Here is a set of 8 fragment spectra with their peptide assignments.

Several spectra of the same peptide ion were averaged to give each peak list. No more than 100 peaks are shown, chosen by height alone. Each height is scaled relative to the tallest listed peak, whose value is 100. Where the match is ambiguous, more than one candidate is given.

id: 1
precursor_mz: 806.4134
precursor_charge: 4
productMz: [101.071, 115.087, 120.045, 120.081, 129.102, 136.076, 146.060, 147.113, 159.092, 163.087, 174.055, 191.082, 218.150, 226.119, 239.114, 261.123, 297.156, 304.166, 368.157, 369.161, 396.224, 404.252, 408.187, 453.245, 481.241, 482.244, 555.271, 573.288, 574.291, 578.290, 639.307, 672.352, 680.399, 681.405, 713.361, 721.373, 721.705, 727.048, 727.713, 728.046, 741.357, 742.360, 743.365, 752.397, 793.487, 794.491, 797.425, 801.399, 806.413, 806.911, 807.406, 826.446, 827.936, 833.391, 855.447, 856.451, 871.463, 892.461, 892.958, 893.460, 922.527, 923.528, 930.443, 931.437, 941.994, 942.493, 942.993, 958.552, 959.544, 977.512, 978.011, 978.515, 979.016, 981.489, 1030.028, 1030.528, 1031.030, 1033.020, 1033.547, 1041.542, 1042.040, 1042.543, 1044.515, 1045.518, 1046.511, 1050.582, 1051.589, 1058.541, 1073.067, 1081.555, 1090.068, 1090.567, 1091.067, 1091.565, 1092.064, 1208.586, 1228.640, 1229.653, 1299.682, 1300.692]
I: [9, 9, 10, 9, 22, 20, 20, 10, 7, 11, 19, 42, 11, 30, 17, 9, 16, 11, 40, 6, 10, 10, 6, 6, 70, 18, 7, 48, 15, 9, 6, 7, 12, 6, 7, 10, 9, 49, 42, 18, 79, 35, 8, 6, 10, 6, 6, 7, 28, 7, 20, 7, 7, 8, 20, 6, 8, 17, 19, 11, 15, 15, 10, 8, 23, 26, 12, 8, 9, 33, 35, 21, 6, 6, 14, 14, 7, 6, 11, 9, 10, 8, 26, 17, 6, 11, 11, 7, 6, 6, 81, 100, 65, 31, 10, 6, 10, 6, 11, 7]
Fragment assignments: {"1090.567": "y20++ 13C", "1090.068": "y20++", "741.357": "b6", "481.241": "b4", "1091.067": "y20++ 13C2", "727.048": "y20+++", "573.288": "y5", "368.157": "b3", "978.011": "y18++ 13C", "742.360": "b6 13C", "977.512": "y18++", "1091.565": "y20++ 13C3", "226.119": "PQ internal", "806.413": "precursor++++", "1044.515": "b8", "942.493": "y17++ 13C", "941.994": "y17++", "129.102": "y1-H2O", "978.515": "y18++ 13C2", "136.076": "Y immonium", "892.958": "y16++ 13C", "482.244": "b4 13C", "239.114": "b2", "892.461": "y16++", "1045.518": "b8 13C", "297.156": "PQA internal", "574.291": "y5 13C", "942.993": "y17++ 13C2", "304.166": "IW[Trp->Kynurenin] internal", "893.460": "y16++ 13C2", "218.150": "y2", "1299.682": "y12", "1042.040": "y19++ 13C", "396.224": "PQAV internal", "147.113": "y1", "1228.640": "y11", "930.443": "y8", "261.123": "PY internal", "1041.542": "y19++", "578.290": "b5", "101.071": "Q immonium", "743.365": "b6 13C2", "931.437": "y8 13C", "1042.543": "y19++ 13C2", "801.399": "y7", "827.936": "y15++", "1058.541": "y9", "713.361": "a6", "159.092": "W immonium", "672.352": "y6", "1300.692": "y12 13C", "979.016": "y18++ 13C3", "453.245": "a4", "1081.555": "y20-NH3++", "1046.511": "b8 13C2", "369.161": "b3 13C", "1229.653": "y11 13C", "1033.020": "y19-NH3++"}
Best match: THEIPYIW[Trp->Kynurenin]PQAVEQQVAGLKEEVPEEAK
Match probability: 99%
Molecular formula: C145H224N36O47 | Residues the ladder does not order: T1-H2, I7-W8, Q14-V16, G18-L19, P24-E26

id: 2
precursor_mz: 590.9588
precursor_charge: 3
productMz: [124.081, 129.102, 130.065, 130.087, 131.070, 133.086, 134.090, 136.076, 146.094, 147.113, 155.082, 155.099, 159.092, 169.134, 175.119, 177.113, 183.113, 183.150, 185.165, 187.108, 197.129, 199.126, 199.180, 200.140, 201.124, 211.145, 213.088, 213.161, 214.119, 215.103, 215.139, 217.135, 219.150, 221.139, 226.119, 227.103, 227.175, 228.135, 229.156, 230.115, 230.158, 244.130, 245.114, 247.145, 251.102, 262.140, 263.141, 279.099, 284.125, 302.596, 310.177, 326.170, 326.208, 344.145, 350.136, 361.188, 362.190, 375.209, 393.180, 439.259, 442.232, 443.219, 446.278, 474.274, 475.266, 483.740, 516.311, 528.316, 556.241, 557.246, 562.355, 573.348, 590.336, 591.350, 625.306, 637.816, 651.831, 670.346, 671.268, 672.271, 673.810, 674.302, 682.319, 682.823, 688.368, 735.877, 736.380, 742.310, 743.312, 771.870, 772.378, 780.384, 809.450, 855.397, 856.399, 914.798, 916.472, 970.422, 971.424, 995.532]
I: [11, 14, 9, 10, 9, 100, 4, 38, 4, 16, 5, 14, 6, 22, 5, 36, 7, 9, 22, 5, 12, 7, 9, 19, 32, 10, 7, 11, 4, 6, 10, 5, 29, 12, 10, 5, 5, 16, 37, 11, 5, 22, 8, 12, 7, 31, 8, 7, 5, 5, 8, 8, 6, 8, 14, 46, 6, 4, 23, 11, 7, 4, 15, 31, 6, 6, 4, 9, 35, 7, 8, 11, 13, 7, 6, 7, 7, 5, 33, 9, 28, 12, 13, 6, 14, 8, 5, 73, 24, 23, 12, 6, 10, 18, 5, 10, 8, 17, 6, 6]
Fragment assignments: {"742.310": "y6", "361.188": "b3", "136.076": "Y immonium", "556.241": "y4", "671.268": "y5", "262.140": "y2", "474.274": "b4", "219.150": "a2", "743.312": "y6 13C", "393.180": "y3", "244.130": "y2-H2O", "855.397": "y7", "970.422": "y8", "147.113": "y1", "446.278": "a4", "350.136": "ADY internal", "688.368": "b6", "129.102": "y1-H2O", "247.145": "b2", "573.348": "b5", "130.087": "y1-NH3", "672.271": "y5 13C", "245.114": "y2-NH3", "344.145": "DLN[Deamidated] internal", "263.141": "y2 13C", "916.472": "b8", "442.232": "NLVD internal", "557.246": "y4 13C", "362.190": "b3 13C", "971.424": "y8 13C", "670.346": "b6-H2O", "856.399": "y7 13C", "443.219": "VDLN[Deamidated] internal"}
Best match: FVNLVDLN[Deamidated]IADYMDK
Match probability: 99%
Molecular formula: C80H123N17O26S | Residues the ladder does not order: F1-V2

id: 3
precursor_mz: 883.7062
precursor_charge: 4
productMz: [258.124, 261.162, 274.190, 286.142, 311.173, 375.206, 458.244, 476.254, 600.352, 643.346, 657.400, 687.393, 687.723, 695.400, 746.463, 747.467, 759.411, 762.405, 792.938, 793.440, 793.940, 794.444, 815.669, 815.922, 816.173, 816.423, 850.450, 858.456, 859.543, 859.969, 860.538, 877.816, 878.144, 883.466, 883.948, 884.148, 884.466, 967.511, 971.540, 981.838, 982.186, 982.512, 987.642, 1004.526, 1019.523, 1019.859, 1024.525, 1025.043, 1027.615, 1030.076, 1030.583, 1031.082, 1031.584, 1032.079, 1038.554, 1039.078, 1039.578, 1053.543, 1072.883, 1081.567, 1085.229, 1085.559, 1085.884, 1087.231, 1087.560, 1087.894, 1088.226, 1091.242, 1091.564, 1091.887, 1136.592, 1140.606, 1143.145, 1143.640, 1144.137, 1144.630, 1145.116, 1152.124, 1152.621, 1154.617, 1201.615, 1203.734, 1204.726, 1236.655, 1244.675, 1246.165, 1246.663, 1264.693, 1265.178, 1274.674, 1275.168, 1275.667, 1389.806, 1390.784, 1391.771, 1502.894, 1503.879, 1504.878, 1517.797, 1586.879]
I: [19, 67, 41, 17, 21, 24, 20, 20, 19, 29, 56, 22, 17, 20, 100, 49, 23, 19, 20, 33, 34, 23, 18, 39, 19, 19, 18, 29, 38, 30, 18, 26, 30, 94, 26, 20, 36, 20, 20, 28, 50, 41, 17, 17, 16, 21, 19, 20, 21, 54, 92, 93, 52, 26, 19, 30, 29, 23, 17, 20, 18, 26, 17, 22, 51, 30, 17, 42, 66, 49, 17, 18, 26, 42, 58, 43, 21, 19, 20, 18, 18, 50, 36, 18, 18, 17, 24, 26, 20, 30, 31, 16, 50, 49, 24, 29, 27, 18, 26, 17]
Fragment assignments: {"746.463": "y6", "1031.082": "y17++ 13C2", "1030.583": "y17++ 13C", "261.162": "b2", "1091.564": "y28+++ 13C", "1030.076": "y17++", "1031.584": "y17++ 13C3", "1203.734": "y10", "1389.806": "y11", "982.186": "y25+++ 13C", "1091.887": "y28+++ 13C2", "747.467": "y6 13C", "1091.242": "y28+++", "982.512": "y25+++ 13C2", "859.543": "y7", "1204.726": "y10 13C", "1275.168": "y22++ 13C", "1274.674": "y22++", "1502.894": "y12", "981.838": "y25+++", "1503.879": "y12 13C", "375.206": "b3", "1246.663": "y21++ 13C", "1145.116": "y19-H2O++", "1019.859": "y26+++ 13C", "476.254": "b4", "458.244": "b4-H2O", "695.400": "y11++", "600.352": "PLNFK internal", "860.538": "y7 13C", "1504.878": "y12 13C2", "1246.165": "y21++", "987.642": "y8", "1275.667": "y22++ 13C2", "1019.523": "y26+++"}
Best match: FLNTLYTMGPSPEPNMTILWSEKLPLNFKK with a sodium ion in place of a proton (+21.982 Da); the site is not settled
Match probability: 99%

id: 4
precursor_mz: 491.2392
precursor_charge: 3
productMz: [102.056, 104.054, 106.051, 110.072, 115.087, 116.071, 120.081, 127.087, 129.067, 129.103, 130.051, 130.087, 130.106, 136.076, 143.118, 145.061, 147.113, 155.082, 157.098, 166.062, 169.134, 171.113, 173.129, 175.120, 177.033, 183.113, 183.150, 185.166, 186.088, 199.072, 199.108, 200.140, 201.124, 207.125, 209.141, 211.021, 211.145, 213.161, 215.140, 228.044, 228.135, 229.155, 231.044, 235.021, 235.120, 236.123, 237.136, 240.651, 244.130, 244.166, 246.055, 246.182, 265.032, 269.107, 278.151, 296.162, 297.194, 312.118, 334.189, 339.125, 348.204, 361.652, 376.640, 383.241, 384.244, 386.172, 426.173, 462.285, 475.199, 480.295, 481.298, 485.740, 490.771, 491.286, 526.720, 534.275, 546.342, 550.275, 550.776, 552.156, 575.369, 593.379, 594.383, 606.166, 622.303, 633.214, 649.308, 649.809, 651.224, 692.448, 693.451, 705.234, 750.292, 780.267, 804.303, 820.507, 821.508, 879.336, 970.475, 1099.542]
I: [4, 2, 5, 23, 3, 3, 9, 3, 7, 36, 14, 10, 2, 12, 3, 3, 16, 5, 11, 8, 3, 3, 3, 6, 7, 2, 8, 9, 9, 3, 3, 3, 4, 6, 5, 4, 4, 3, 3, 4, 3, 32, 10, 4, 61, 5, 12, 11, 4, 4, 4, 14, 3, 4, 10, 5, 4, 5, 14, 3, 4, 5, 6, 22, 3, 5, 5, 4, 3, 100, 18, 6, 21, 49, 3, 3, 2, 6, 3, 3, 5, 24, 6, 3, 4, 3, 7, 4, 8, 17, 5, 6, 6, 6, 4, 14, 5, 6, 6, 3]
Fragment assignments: {"480.295": "y4", "235.120": "PH internal", "129.103": "a2", "229.155": "y2-NH3", "593.379": "y5", "110.072": "H immonium", "383.241": "y3", "481.298": "y4 13C", "692.448": "y6", "147.113": "y1", "820.507": "y8", "334.189": "PHV internal", "246.182": "y2", "237.136": "HV internal", "240.651": "y4++", "157.098": "b2", "130.087": "y1-NH3", "185.166": "VL-CO internal", "183.150": "LP-CO internal", "649.308": "y10-H2O++", "129.067": "GA internal", "207.125": "PH-CO internal", "780.267": "b6", "879.336": "b7", "594.383": "y5 13C", "236.123": "PH internal 13C", "209.141": "HV-CO internal", "821.508": "y8 13C", "693.451": "y6 13C", "348.204": "LPH internal", "462.285": "y4-H2O", "649.809": "y10-H2O++ 13C", "211.145": "LP internal", "244.130": "b3", "297.194": "y5++", "384.244": "y3 13C", "213.161": "VL internal", "143.118": "AV-CO internal", "145.061": "GS internal", "228.135": "GAV internal", "171.113": "AV internal", "130.106": "a2 13C"}
Best match: VGSC[Glutathione]GAVLPHVK
Match probability: 99%
Molecular formula: C61H102N18O20S2 | Residues the ladder does not order: V1-G2, G5-A6

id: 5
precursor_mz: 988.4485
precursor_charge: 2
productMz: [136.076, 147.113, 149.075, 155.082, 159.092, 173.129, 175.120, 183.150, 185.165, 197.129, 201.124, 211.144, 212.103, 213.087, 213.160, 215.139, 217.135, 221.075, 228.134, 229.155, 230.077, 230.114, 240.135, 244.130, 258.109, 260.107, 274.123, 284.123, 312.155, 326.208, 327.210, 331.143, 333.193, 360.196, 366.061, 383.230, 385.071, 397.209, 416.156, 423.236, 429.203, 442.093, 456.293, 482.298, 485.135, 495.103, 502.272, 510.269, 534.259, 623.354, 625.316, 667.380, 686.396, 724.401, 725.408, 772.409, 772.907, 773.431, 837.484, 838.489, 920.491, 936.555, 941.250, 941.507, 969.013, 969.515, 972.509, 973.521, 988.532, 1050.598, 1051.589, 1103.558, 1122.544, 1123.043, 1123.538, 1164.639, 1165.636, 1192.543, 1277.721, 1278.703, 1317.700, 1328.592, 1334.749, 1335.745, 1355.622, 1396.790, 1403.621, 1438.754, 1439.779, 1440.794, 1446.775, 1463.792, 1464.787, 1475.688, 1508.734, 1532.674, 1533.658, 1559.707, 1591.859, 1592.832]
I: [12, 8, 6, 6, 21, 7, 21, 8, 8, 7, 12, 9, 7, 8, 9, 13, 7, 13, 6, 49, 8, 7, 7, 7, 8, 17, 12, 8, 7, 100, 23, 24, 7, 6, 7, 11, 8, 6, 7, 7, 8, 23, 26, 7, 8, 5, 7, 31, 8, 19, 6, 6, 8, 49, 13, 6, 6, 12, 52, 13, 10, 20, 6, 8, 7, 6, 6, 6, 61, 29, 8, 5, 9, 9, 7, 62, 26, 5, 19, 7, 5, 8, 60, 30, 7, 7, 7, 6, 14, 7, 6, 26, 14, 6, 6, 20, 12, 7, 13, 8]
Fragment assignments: {"456.293": "y4", "331.143": "b3", "175.120": "y1", "1532.674": "y11", "260.107": "b2", "773.431": "y7", "1533.658": "y11 13C", "920.491": "y8", "686.396": "y6", "1328.592": "y9"}
Best match: MQALGFC[Glutathione]FSMVPAIR
Match probability: 90%
Molecular formula: C85H134N22O24S4 | Residues the ladder does not order: M1-Q2, G5-F6, M10-V11, P12-I14

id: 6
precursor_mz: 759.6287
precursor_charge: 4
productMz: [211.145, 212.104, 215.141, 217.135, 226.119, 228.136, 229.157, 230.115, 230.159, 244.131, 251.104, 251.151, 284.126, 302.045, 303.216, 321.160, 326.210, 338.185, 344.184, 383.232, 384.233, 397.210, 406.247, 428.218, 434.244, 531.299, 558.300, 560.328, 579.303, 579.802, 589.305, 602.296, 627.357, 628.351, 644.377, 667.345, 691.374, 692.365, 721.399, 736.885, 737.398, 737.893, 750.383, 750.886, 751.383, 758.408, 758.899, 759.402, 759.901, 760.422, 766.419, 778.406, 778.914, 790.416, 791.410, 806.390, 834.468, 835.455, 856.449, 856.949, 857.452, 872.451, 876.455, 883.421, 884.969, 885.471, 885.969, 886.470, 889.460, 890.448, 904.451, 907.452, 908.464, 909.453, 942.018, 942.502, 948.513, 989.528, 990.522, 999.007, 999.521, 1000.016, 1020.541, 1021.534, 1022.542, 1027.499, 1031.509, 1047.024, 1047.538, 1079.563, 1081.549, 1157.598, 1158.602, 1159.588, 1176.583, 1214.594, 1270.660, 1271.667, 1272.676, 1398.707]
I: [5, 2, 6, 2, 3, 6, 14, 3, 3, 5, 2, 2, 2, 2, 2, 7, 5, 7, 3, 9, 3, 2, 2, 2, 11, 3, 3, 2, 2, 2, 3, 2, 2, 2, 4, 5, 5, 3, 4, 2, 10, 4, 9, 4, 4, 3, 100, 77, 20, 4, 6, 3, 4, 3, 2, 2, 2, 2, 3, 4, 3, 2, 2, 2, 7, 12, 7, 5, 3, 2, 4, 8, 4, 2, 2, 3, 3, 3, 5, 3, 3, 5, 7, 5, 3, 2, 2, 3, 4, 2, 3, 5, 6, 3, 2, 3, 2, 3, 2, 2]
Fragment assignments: {"885.471": "y16++ 13C", "907.452": "y7", "1020.541": "y8", "884.969": "y16++", "885.969": "y16++ 13C2", "1158.602": "y9 13C", "228.136": "LGG internal", "1157.598": "y9", "691.374": "y5", "886.470": "y16++ 13C3", "990.522": "y18-NH3++", "1000.016": "b19-NH3++", "1021.534": "y8 13C", "908.464": "y7 13C", "856.949": "y15++ 13C", "778.914": "y13++ 13C", "999.521": "y18++ 13C", "692.365": "y11++", "999.007": "y18++", "856.449": "y15++", "1271.667": "y10 13C", "778.406": "y13++", "889.460": "y7-H2O", "1022.542": "y8 13C2", "1159.588": "y9 13C2", "857.452": "y15++ 13C2", "909.453": "y7 13C2", "806.390": "y6", "890.448": "y7-NH3", "579.802": "y9++ 13C", "1272.676": "y10 13C2", "579.303": "y9++", "303.216": "y2", "1270.660": "y10", "560.328": "y4", "876.455": "y16-NH3++"}
Best match: [Carboxymethyl]-NLTDYGAFVDLGGVDGLLHITDMAWKR
Match probability: 99%
Molecular formula: C136H207N35O42S | Residues the ladder does not order: N1-V9, D10-L11, G13-V14, D15-G16, A24-W25, K26-R27

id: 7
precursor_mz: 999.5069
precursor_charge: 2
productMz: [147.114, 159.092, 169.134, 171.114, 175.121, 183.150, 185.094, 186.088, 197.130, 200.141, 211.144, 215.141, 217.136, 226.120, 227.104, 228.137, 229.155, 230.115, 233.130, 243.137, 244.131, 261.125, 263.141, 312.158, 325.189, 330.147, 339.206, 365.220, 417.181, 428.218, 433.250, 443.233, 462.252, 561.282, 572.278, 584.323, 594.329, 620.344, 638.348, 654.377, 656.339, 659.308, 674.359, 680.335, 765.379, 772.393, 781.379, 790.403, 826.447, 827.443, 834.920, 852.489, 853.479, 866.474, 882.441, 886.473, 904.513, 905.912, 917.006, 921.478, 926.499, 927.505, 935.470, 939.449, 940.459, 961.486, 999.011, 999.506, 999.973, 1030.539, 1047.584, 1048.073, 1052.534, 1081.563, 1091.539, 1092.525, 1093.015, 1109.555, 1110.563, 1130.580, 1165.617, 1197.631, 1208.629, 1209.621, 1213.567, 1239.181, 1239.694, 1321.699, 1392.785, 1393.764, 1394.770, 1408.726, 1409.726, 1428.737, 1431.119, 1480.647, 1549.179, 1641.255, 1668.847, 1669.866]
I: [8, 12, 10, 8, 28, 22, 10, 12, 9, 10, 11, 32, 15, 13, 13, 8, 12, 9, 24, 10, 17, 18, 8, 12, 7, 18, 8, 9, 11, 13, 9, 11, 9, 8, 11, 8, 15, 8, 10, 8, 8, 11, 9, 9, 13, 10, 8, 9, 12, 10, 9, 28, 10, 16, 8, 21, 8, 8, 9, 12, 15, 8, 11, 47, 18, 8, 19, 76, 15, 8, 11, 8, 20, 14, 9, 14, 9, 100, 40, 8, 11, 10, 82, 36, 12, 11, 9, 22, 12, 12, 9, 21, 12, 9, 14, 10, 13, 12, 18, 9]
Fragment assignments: {"1109.555": "y10", "1208.629": "y11", "999.506": "precursor++", "939.449": "y8", "1110.563": "y10 13C", "1209.621": "y11 13C", "215.141": "a2", "1321.699": "y12", "1408.726": "y13", "1052.534": "y9", "1668.847": "y15", "940.459": "y8 13C", "926.499": "y17-NH3++", "1092.525": "y10-NH3", "159.092": "W immonium", "312.158": "b3-H2O", "1409.726": "y13 13C", "572.278": "b5-H2O", "659.308": "b6-H2O", "243.137": "b2", "772.393": "b7-H2O", "1669.866": "y15 13C", "790.403": "b7", "462.252": "y4", "834.920": "y15++", "1091.539": "y10-H2O", "680.335": "y5", "147.114": "y1", "781.379": "y6"}
Best match: EISPYSIVGLSATW[Dioxidation]DVTK
Match probability: 99%
Molecular formula: C90H140N20O31 | Residues the ladder does not order: E1-I2, P4-Y5, S11-A12, D15-T17

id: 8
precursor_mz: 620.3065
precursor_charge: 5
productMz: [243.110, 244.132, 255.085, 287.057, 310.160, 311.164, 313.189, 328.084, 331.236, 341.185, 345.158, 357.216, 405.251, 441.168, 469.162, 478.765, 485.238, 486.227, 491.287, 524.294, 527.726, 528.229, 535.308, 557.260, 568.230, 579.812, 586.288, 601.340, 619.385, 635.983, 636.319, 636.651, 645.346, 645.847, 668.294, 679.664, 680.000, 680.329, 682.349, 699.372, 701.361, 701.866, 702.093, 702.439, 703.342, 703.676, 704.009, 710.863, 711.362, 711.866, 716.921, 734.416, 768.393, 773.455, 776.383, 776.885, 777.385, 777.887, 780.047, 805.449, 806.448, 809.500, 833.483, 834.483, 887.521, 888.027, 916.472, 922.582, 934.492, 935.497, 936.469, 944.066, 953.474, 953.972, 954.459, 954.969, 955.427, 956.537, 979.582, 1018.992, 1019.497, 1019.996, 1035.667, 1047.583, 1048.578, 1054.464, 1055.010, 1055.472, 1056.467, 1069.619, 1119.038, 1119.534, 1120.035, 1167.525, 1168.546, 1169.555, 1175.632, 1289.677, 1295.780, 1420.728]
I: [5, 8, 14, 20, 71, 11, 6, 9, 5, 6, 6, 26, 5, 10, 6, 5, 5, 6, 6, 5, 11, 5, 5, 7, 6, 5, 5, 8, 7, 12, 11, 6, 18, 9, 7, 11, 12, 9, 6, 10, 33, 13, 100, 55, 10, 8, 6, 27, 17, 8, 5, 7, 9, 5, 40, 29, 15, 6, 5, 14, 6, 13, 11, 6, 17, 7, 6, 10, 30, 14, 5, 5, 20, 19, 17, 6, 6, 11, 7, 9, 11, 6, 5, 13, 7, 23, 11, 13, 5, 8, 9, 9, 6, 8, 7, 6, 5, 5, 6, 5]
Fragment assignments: {"776.383": "y14++", "934.492": "y9", "776.885": "y14++ 13C", "710.863": "y13++", "645.346": "y12++", "711.362": "y13++ 13C", "777.385": "y14++ 13C2", "805.449": "y8", "935.497": "y9 13C", "1047.583": "y10", "1055.010": "y19-NH3++", "699.372": "b7", "645.847": "y12++ 13C", "711.866": "y13++ 13C2", "734.416": "y7", "1048.578": "y10 13C", "682.349": "b7-NH3", "491.287": "y5", "806.448": "y8 13C", "916.472": "y9-H2O", "777.887": "y14++ 13C3", "313.189": "b3", "1289.677": "y12", "579.812": "y11-NH3++", "524.294": "y10++", "1420.728": "y13", "586.288": "b6", "485.238": "b5", "1175.632": "y11"}
Best match: VNVGDTLC[Carbamidomethyl]IVEAM[Oxidation]KMMNQIEADKSGTVK
Match probability: 85%
Also possible: other (15%)
Molecular formula: C128H221N35O45S4 | Residues the ladder does not order: V1-V3, G4-D5, C8-K14, D22-K23, S24-K28

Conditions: The sample material stems from Escherichia coli. The spectra were recorded with HCD fragmentation.